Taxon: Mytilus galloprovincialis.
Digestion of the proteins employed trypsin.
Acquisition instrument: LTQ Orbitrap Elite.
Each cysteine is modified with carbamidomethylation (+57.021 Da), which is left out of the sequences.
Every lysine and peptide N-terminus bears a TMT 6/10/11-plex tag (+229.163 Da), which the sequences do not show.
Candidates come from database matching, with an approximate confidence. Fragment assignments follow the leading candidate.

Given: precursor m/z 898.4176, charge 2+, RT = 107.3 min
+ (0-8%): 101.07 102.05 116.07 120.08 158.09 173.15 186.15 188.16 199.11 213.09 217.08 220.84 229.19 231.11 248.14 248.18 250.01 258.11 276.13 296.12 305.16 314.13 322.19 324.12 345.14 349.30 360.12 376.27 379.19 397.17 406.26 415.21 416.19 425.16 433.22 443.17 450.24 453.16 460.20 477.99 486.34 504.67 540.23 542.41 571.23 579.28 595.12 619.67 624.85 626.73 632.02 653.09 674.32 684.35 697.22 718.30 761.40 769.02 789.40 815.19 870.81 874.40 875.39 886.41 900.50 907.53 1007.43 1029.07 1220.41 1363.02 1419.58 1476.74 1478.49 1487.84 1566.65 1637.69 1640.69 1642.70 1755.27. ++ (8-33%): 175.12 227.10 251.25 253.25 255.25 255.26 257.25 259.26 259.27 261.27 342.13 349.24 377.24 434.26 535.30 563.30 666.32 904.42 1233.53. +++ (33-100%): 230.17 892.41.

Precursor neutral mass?
The neutral mass is 1794.821 Da, from (m/z − 1.00728) × 2.

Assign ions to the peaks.
  175.12 y1+ +R
  322.19 y2+ +F
  450.24 y3+ +Q
  579.28 y4+ +E
  666.32 y5+ +S
  892.41 y7+ +PE
  1233.53 y10+ +PED
  377.24 b1+ +F
  434.26 b2+ +G
  563.30 b3+ +E
  789.40 b5+ +PE
  904.42 b6+ +D
  158.09 y1-NH3+
  305.16 y2-NH3+
  433.22 y3-NH3+
  874.40 y7-H2O+
  875.39 y7-NH3+
  886.41 b6-H2O+
  349.24 a1+
  406.26 a2+
  535.30 a3+
  761.40 a5+
  199.11 internal EP-CO
  213.09 internal DP
  217.08 internal ES
  227.10 internal EP
  248.14 internal QF-CO
  258.11 internal EQ
  276.13 internal QF
  296.12 internal PES-H2O
  314.13 internal PES
  324.12 internal PED-H2O
  342.13 internal PED
  345.14 internal SEQ
  443.17 internal PESE
  571.23 internal PESEQ
  718.30 internal PESEQF
  101.07 imm(Q)
  102.05 imm(E)
  120.08 imm(F)
  230.17 tag ion

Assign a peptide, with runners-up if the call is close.
FGEPEDPESEQFR
Confidence in the match: near certain
Runners-up: none found

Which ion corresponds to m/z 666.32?
m/z 666.32 is due to y5+, that is, the last 5 residues (SEQFR), charge 1+.

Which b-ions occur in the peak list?
b1, b2, b3, b5 and b6.